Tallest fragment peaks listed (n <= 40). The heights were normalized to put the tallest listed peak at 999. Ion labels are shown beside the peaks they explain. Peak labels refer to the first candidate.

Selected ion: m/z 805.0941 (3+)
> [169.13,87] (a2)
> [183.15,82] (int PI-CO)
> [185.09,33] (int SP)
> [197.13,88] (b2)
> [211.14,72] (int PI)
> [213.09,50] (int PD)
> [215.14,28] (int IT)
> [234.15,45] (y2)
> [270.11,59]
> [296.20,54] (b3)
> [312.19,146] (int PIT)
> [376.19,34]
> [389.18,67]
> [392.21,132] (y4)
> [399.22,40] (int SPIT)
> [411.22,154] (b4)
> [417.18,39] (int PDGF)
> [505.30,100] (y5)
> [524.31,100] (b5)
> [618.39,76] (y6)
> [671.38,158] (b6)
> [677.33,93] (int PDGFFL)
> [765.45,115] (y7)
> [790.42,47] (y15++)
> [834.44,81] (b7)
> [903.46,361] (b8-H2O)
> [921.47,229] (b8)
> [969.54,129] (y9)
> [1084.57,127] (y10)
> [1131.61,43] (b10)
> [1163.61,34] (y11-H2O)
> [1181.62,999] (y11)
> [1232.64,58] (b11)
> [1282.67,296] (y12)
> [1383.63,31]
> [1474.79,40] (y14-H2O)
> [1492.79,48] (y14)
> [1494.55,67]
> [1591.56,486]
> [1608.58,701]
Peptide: PVVDLFYSPITPDGFFLISASK, probability 99%
PTMs: none; Formula: C117H173N23O32; Monoisotopic mass: 2412.2617 Da; Error: -0.5 ppm; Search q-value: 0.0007; Order not fixed by the main ion series: P1-V2, P9-I10, G14-F15, S19-A20, S21-K22

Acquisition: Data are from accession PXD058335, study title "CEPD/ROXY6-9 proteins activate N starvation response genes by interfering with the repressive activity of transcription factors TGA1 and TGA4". Taxonomy: Arabidopsis thaliana. Recorded for this sample: strain: Col-0; material: root; treatment: biotin 150 µM, 1 h; extract: streptavidin pull-down of biotinylated proteins. Digestion: trypsin. Data were collected on Q Exactive HF. Processing: isotope clusters collapsed and converted to charge 1; other peaks left as measured.